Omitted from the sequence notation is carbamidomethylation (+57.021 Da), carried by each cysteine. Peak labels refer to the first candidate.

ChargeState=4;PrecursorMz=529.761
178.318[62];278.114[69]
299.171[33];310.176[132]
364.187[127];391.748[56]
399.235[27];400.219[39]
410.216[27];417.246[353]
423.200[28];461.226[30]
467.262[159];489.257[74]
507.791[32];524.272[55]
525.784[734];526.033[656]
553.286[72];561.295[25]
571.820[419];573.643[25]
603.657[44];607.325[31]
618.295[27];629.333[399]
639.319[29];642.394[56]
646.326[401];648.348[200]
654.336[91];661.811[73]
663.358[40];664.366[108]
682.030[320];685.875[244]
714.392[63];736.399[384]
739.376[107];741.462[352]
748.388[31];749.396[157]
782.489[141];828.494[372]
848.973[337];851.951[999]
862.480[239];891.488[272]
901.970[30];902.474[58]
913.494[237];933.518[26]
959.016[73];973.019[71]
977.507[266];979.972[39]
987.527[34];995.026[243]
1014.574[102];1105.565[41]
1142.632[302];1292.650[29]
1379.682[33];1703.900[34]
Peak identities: 639.32 y16+++; 979.97 c17++; 1105.57 y9-NH3+; 553.29 y9-NH3++; 417.25 z3+H+
Potential peptides:
- AEEILDADHYGLEEVKER: low, 60%

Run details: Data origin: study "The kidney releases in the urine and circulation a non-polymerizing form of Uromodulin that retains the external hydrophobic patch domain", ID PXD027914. Recorded for this sample: organism: Homo sapiens; method: Orbitrap Fusion Lumos, trypsin digest, EThcD. Digestion: trypsin. Fragmentation mode: EThcD.